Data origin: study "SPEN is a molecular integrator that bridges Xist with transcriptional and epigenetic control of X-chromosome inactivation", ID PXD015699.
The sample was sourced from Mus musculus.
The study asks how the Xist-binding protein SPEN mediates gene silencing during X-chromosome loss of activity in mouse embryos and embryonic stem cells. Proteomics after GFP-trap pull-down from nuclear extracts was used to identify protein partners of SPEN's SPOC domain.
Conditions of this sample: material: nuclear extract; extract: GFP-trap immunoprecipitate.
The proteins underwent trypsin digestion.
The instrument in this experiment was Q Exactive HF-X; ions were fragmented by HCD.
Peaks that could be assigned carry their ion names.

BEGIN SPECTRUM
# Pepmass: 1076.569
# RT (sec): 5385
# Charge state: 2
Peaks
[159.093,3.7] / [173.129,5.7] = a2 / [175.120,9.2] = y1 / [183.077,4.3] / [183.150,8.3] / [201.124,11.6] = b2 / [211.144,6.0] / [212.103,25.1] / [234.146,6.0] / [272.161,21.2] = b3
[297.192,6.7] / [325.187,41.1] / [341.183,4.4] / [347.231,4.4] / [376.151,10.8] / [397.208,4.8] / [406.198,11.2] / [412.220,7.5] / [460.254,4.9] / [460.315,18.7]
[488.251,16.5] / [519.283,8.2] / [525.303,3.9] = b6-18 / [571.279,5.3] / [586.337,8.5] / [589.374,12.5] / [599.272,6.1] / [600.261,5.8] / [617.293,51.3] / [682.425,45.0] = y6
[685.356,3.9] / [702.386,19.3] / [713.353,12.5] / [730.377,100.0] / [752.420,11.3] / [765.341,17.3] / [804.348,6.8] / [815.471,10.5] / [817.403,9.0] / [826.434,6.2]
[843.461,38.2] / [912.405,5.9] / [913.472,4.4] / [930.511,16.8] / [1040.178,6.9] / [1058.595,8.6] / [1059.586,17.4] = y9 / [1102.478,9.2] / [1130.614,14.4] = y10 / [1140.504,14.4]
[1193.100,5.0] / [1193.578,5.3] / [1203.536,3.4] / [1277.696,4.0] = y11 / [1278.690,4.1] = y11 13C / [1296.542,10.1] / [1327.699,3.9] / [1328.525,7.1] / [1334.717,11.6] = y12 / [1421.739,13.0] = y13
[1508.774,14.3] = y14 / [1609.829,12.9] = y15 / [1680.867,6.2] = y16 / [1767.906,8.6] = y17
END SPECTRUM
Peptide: SLALSATSSGFAEFTPPSILR
Match confidence: confident
Next best: n/a
PTMs: none
Theoretical neutral mass: 2151.1212 Da
Matched intensity: 25%
Bond coverage: 13 of 20
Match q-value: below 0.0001
From protein: Protein ELYS (Ahctf1, Q8CJF7)
Residues: 1184-1204